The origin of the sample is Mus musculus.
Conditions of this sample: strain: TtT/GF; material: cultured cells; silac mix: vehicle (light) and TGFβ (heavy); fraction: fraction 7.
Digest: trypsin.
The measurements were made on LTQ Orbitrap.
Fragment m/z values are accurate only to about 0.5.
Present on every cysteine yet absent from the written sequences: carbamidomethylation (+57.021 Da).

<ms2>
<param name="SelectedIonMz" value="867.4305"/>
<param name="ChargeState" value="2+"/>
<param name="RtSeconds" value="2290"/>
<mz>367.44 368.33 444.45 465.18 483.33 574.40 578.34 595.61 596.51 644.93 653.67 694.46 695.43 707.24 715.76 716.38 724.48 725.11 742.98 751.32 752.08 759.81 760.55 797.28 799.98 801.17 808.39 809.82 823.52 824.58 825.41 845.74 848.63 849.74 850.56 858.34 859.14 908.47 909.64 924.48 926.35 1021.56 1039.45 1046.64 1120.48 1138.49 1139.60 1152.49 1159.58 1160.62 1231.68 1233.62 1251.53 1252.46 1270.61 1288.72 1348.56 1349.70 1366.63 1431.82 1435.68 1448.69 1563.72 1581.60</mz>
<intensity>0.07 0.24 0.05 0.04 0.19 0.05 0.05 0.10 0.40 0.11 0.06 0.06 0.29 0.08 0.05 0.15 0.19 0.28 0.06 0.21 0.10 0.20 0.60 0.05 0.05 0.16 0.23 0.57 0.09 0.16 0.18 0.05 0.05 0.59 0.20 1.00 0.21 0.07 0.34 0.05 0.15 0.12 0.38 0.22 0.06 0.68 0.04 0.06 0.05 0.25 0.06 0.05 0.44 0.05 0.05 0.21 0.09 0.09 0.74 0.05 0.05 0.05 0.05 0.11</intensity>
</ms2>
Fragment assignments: y3 = 368.33; y4 = 483.33; y5 = 596.51; y6 = 695.43; y8 = 909.64; y9 = 1046.64; y10 = 1160.62; y11 = 1231.68; y12 = 1288.72; y12^2 = 644.93; y13 = 1448.69; y13^2 = 725.11; y14^2 = 760.55; y15^2 = 809.82; b6 = 574.40; b8 = 825.41; b9 = 926.35; b10 = 1039.45; b11 = 1138.49; b12 = 1251.53; b13 = 1366.63; b15 = 1581.60; y4-H2O = 465.18; y5-H2O = 578.34; y12-H2O = 1270.61; y13-NH3 = 1431.82; y15-H2O^2 = 801.17; b9-H2O = 908.47; b10-H2O = 1021.56; b11-H2O = 1120.48; b12-H2O = 1233.62; b13-H2O = 1348.56; b14-H2O = 1435.68; b15-H2O = 1563.72; a8 = 797.28; y7 or b8-NH3 = 808.39; precursor-H2O^2 = 858.34; b11+i = 1139.60; b12+i = 1252.46
Ranking: {"DVACGANHTLVLDSQK[Label:13C(6)]": "99%"}
PTMs: a heavy SILAC label on K16 | Elemental formula: C65[13C]6H118N22O26S | Theoretical neutral mass: 1732.8510 Da | Intensity explained: 74% | Bond coverage: 14 of 15 | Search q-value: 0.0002 | Observed mass: 1732.846 Da | Order taken from the database: S14-Q15